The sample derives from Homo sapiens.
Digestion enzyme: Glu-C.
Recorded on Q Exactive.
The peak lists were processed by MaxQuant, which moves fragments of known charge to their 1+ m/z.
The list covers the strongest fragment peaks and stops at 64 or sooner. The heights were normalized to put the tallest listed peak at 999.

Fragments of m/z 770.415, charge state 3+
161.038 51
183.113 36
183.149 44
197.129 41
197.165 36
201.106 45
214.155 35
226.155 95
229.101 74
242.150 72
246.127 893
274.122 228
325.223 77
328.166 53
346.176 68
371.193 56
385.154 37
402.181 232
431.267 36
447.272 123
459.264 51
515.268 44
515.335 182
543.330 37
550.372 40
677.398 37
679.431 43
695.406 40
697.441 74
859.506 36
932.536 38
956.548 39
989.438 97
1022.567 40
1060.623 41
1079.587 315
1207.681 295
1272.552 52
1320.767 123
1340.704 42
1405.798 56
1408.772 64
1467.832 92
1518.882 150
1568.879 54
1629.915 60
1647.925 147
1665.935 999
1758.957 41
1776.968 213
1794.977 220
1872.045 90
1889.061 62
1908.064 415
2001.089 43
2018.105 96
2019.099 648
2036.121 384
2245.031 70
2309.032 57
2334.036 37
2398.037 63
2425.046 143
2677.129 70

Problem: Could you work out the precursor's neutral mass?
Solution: Neutral mass = 3 × (m/z − 1.00728) = 2308.223 Da.

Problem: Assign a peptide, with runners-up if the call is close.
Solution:
  C(cam)IQLEPTFIKGYTRKAAALE | 99%

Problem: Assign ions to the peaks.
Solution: 214.155 is int(IQ-28), 242.150 is int(IQ), 246.127 is a2, 274.122 is b2, 328.166 is int(PTF-18), 346.176 is int(PTF), 371.193 is int(QLE), 385.154 is b3-17, 402.181 is b3, 459.264 is int(PTFI), 515.268 is b4, 859.506 is y8, 1022.567 is y9, 1079.587 is y10, 1207.681 is y11, 1320.767 is y12, 1467.832 is y13, 1568.879 is y14, 1647.925 is y15-18, 1665.935 is y15, 1776.968 is y16-18, 1794.977 is y16, 1908.064 is y17, 2018.105 is y18-18, 2019.099 is y18-17, 2036.121 is y18

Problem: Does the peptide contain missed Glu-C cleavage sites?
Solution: None present.